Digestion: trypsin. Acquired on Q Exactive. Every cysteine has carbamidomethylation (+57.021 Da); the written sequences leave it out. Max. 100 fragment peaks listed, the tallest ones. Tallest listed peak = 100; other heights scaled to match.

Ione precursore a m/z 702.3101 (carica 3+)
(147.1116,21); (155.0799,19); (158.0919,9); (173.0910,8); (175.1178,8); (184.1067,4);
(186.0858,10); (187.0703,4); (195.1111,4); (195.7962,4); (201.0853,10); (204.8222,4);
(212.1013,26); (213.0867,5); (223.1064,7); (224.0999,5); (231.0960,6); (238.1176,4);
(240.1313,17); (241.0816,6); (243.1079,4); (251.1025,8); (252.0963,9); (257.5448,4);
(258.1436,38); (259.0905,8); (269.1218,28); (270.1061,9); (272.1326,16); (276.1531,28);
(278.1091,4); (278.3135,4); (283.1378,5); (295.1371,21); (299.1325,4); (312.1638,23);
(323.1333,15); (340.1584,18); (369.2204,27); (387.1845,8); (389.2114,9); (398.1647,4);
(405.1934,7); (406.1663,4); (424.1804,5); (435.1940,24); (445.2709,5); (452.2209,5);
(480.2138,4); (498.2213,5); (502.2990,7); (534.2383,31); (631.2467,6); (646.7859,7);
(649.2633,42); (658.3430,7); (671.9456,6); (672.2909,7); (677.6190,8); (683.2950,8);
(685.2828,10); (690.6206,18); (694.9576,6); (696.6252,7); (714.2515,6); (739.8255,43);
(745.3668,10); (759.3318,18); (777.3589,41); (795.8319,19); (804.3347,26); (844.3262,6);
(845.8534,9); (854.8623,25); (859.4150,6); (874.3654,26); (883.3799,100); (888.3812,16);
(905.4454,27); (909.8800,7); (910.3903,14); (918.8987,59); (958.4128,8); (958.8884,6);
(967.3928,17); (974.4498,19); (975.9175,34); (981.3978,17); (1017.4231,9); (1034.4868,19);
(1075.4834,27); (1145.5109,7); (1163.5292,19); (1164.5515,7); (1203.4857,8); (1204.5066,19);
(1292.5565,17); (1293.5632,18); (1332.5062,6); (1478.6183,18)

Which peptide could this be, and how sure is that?
GPNAGTEGEEEEKKDEEEK
How sure: 99%
Other candidates: none

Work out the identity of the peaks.
147.1116 is y(1) | 276.1531 is y(2) | 405.1934 is y(3) | 534.2383 is y(4) | 649.2633 is y(5) | 777.3589 is y(6) | 905.4454 is y(7) | 1034.4868 is y(8) | 1163.5292 is y(9) | 1292.5565 is y(10) | 646.7859 is y(10)++ | 1478.6183 is y(12) | 739.8255 is y(12)++ | 804.3347 is y(13)++ | 854.8623 is y(14)++ | 883.3799 is y(15)++ | 918.8987 is y(16)++ | 975.9175 is y(17)++ | 683.2950 is y(18)+++ | 155.0799 is b(2) | 269.1218 is b(3) | 340.1584 is b(4) | 498.2213 is b(6) | 258.1436 is y(2)-H2O | 387.1845 is y(3)-H2O | 631.2467 is y(5)-H2O | 759.3318 is y(6)-H2O | 1145.5109 is y(9)-H2O | 795.8319 is y(13)-NH3++ | 845.8534 is y(14)-H2O++ | 874.3654 is y(15)-H2O++ | 909.8800 is y(16)-H2O++ | 910.3903 is y(16)-NH3++ | 967.3928 is y(17)-NH3++ | 252.0963 is b(3)-NH3 | 323.1333 is b(4)-NH3 | 480.2138 is b(6)-H2O | 312.1638 is a(4) | 696.6252 is p-NH3+++ | 158.0919 is internal NA-CO | 184.1067 is internal PN-CO | 186.0858 is internal NA | 187.0703 is internal EG | 212.1013 is internal PN | 213.0867 is internal TE-H2O | 231.0960 is internal TE | 241.0816 is internal EE-H2O | 243.1079 is internal NAG | 259.0905 is internal EE | 283.1378 is internal PNA | 1293.5632 is y(10) isotope